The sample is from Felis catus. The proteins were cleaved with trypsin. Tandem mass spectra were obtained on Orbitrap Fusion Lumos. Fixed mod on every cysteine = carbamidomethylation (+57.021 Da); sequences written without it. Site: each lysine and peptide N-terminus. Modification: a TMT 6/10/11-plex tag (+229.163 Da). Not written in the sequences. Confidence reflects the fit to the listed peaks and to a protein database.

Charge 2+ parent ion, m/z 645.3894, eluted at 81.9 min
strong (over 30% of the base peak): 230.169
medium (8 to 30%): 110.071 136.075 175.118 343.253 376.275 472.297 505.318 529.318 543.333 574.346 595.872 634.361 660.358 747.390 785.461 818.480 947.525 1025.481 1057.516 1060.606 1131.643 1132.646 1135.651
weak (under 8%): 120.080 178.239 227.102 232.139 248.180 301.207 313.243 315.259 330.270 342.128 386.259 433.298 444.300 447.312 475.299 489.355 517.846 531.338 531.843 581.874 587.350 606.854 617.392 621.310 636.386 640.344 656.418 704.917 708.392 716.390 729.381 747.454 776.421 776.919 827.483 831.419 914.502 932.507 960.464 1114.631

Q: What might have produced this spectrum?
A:
* LEALEEK: 0.98

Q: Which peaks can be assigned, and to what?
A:
mz,ion
230.169,intact tag
315.259,a1
343.253,b1
376.275,y1
444.300,a2
472.297,b2
505.318,y2
543.333,b3
634.361,y3
636.386,parent-18(2+)
656.418,b4
785.461,b5
818.480,y5
914.502,b6
947.525,y6

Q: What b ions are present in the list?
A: b1, b2, b3, b4, b5 and b6.